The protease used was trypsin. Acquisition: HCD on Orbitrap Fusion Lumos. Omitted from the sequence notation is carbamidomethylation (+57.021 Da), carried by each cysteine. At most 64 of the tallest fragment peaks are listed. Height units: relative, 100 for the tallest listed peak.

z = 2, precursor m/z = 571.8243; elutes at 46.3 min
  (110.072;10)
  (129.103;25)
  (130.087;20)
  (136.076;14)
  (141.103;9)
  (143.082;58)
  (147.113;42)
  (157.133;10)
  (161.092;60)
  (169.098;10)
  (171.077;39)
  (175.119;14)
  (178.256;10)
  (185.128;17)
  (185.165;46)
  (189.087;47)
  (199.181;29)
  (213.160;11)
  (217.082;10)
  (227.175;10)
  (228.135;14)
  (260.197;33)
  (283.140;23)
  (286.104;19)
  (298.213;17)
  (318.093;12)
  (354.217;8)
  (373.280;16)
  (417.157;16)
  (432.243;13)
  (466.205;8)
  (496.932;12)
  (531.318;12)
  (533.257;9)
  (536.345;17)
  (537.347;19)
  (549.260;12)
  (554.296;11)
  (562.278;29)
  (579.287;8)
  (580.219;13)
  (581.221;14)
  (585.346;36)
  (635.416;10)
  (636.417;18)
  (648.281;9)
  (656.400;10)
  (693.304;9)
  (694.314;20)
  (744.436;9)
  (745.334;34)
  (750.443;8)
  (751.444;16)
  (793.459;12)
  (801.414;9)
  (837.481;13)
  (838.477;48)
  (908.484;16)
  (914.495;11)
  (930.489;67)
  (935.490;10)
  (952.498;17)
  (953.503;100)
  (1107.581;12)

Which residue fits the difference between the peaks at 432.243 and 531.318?
Between the peaks lies a gap of 99.075, matching valine (V), for which the residue mass is 99.068.

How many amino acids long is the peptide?
Residues: 11.

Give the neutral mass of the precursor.
Using (m/z − 1.00728) × 2, the mass is 1141.634 Da.

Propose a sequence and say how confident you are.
{"VIGENVVGIDK": "98%"}

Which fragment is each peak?
129.103 y_1-H2O | 130.087 y_1-NH3 | 147.113 y_1 | 185.165 a_2 | 213.160 b_2 | 432.243 y_4 | 531.318 y_5 | 744.436 y_7 | 930.489 y_9

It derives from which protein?
Glutamate synthase (NADPH) GltB2 subunit (Moth_1179, Q2RJ96), residues 150 to 160; number of other genes with the same peptide: 3.